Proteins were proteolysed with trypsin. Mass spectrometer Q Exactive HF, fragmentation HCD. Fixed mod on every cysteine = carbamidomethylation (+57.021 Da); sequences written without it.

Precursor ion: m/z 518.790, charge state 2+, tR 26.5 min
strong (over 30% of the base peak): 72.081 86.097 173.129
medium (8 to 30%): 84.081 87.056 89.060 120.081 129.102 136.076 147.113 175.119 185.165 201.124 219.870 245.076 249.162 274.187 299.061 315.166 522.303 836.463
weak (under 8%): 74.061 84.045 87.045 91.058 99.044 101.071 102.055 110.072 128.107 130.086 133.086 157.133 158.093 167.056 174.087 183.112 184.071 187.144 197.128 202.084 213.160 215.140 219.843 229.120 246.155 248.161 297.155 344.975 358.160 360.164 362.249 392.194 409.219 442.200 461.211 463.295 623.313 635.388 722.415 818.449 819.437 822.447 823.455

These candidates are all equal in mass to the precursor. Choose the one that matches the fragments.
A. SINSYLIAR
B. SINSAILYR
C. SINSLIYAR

Pick C, SINSLIYAR. Looking at matched b and y ions, we get 7 for A, 6 for B and 9 for C.

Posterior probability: 0.90
Ions assigned: immonium L/I (86.097), a2 (173.129), y7 (836.463), y1 (175.119), immonium Y (136.076), b2 (201.124), y4 (522.303), b3 (315.166), immonium N (87.056), y3 (409.219), y6 (722.415), y5 (635.388), int NS (202.084), y7-NH3 (819.437), y3-NH3 (392.194), b3-H2O (297.155), b2-H2O (183.112), y2 (246.155), y1-NH3 (158.093), int NS-CO (174.087), int NS-H2O (184.071), y7-H2O (818.449)